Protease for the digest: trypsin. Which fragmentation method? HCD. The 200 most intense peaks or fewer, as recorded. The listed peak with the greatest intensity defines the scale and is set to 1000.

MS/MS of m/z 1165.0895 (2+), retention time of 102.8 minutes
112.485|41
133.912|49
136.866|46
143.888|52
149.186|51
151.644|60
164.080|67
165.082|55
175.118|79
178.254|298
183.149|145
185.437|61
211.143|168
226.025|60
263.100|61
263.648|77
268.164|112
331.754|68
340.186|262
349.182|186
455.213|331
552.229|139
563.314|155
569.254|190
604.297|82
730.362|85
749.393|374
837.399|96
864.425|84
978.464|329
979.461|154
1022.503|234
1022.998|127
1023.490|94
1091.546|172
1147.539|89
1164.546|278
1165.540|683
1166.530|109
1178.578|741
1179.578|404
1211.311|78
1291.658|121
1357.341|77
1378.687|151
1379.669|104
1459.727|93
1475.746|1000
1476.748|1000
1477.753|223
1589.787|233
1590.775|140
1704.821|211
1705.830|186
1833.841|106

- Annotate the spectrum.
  [(1476.748, "y13 iso1"), (1475.746, "y13"), (1178.578, "y10"), (1179.578, "y10 iso1"), (749.393, "y6"), (455.213, "int(PLED)"), (978.464, "y8"), (340.186, "int(PLE)"), (1022.503, "y18++"), (1589.787, "y14"), (1477.753, "y13 iso2"), (1704.821, "y15"), (569.254, "int(PLEDN)"), (349.182, "y3"), (1705.830, "y15 iso1"), (1091.546, "y9"), (211.143, "int(LP)"), (563.314, "y5"), (979.461, "y8 iso1"), (1378.687, "y12"), (183.149, "int(LP-CO)"), (1022.998, "y18++ iso1"), (1291.658, "y11"), (268.164, "b3-H2O"), (1833.841, "y16"), (837.399, "b8-NH3"), (864.425, "y7"), (175.118, "y1")]

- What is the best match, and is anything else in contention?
  ATLPLEDNPSISINDWTISSR, probability 0.99

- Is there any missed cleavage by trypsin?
  No site was missed.

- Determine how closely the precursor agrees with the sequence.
  Theoretical m/z = 1165.0872, thus error = +2.0 ppm.

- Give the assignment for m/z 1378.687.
  The peak at m/z 1378.687 is assigned to y12, which represents the last 12 residues (SISINDWTISSR), charge 1+.

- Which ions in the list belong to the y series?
  y1, y3, y5, y6, y7, y8, y9, y10, y11, y12, y13, y14, y15, y16 and y18.